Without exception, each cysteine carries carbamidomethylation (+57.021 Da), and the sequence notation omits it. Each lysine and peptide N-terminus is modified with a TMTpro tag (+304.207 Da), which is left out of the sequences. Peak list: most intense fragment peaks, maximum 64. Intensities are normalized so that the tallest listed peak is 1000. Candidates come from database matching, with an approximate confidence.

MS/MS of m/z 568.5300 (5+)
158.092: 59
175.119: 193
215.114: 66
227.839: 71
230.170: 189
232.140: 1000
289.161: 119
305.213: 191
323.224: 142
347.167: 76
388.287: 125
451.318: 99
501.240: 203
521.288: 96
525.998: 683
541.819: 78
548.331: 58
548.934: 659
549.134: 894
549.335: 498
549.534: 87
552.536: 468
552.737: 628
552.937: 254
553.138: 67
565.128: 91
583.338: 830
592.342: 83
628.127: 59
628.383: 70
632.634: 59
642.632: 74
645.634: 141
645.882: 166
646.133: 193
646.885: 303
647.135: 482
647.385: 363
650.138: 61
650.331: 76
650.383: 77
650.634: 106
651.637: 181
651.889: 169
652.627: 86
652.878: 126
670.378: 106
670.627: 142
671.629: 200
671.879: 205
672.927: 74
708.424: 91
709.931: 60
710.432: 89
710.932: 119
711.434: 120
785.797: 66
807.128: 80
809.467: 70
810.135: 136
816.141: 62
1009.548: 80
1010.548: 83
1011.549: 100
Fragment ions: y1 +R 175.12; y2 +G 232.14; y3 +D 347.17; y5 +PG 501.24; y9³⁺ 526.00; b2 +SE 521.29; b3 +E 650.33; b4²⁺ +K 541.82; y1-NH3 158.09; y2-NH3 215.11; b5-H3PO4²⁺ 583.34; parent-H3PO4⁵⁺ 548.93; parent-NH3⁵⁺ 565.13; cleaved tag 305.21; parent-H3PO4⁵⁺ isotope 549.13; parent-H3PO4⁵⁺ 2nd isotope 549.34; parent-H3PO4⁵⁺ 3rd isotope 549.53
Suggested sequence: SEEKT[Phospho]PIKKPGDGR
Confidence in the match: very high, 99%
Lower-ranked matches: nothing close
Chemical formula: C97[13C]28H213N24[15N]8O38P | Monoisotopic mass: 2837.6158 Da | Precursor mass error: -0.8 ppm | Share of listed intensity explained: 46% | Bond coverage: 8 of 13 | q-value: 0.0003 | Protein: Double-stranded RNA-binding protein Staufen homolog 1 (STAU1, O95793) | Taxon: Homo sapiens | Precursor neutral mass: 2837.614 Da | Residues whose order the peaks leave open: S1-E2, P6-K9, P10-G11

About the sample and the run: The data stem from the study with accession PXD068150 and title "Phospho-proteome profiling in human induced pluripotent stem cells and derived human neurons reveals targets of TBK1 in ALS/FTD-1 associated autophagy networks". Organism of origin: Homo sapiens. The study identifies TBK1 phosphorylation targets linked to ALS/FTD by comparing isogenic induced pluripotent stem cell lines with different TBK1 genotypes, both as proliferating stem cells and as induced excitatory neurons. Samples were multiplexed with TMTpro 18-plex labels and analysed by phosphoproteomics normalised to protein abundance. Sample details: method: TMTpro 18-plex, Orbitrap HCD MS2. enzyme=trypsin. Fragmentation by HCD.